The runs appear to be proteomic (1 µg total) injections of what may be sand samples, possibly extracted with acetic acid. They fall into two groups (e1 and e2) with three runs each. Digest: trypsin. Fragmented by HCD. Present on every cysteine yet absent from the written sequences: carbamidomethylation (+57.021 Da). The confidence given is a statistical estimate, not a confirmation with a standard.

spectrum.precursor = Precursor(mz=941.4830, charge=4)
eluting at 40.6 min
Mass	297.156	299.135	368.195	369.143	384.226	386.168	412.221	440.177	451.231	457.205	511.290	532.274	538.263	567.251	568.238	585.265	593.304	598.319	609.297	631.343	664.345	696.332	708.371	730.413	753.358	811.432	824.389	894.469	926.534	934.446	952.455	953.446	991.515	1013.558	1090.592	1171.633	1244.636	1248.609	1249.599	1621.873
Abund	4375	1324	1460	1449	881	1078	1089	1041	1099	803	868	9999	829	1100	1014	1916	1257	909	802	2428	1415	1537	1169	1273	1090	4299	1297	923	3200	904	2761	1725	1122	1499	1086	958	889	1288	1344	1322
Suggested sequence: QEQAQPAAQPAQPAQPSNIVSPPQQSASPVVVPSNSK
Probability: 90%
PTMs: none; Calculated monoisotopic mass: 3761.8973 Da; Share of listed intensity explained: 82%; Bonds covered: 14 of 36; Precursor neutral mass: 3761.903 Da
Peaks accounted for: internal-AQP at 297.16, internal-PSN at 299.14, internal-AQPA at 368.20, b(3)-NH3 at 369.14, b(3) at 386.17, internal-PSNI at 412.22, b(4)-NH3 at 440.18, internal-PPQQ at 451.23, b(4) at 457.21, internal-PSNIV at 511.29, y(5) at 532.27, internal-PPQQS at 538.26, b(5)-H2O at 567.25, b(5)-NH3 at 568.24, b(5) at 585.27, internal-PAQPAQ at 593.30, internal-PSNIVS at 598.32, internal-PPQQSA at 609.30, y(6) at 631.34, y(7) at 730.41, b(7) at 753.36, y(16)(2+) at 811.43, b(8) at 824.39, y(9) at 926.53, b(9)-H2O at 934.45, b(9) at 952.46, y(10) at 1013.56, y(12) at 1171.63, b(12) at 1248.61, y(16) at 1621.87